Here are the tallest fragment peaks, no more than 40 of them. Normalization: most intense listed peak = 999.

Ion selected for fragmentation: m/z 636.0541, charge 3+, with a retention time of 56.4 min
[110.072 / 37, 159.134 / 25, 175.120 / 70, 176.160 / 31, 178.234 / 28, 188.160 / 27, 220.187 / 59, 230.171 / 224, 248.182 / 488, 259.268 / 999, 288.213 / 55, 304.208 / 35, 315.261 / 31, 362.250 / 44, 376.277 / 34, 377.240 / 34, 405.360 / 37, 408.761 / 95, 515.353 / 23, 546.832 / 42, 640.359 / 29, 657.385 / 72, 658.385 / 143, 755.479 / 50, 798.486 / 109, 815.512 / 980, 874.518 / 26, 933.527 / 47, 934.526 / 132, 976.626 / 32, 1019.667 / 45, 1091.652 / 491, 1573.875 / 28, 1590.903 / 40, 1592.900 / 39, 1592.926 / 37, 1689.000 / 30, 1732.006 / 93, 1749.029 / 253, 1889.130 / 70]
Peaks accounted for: 175.120: y(1) +R | 815.512: y(4) +PWK(+229.16) | 377.240: b(1) +(+229.16)-F | 976.626: b(4) +LK(+229.16)E | 1091.652: b(5) +D | 515.353: y(2)-NH3 | 798.486: y(4)-NH3 | 230.171: intact tag
Peptide call: (+229.16)-FLK(+229.16)EDPWK(+229.16)R, confident, 99%
PTMs: a TMT 6/10/11-plex tag on the N-terminus, a TMT 6/10/11-plex tag on K3 and a TMT 6/10/11-plex tag on K8; Elemental formula: C82[13C]12H147N18[15N]3O20; Precursor mass error: -2.1 ppm; Intensity explained: 38%; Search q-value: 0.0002; Source protein: Pyruvate carboxylase (pyc, Q9KWU4); Order taken from the database: L2-E4, P6-K8

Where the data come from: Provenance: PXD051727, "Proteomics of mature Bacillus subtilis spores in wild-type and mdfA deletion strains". Biological source: Bacillus subtilis PY79. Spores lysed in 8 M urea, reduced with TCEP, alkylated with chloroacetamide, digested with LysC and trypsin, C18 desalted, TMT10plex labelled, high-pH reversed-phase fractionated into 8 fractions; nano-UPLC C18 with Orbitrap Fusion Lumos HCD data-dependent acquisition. Peptides were produced with trypsin as the protease.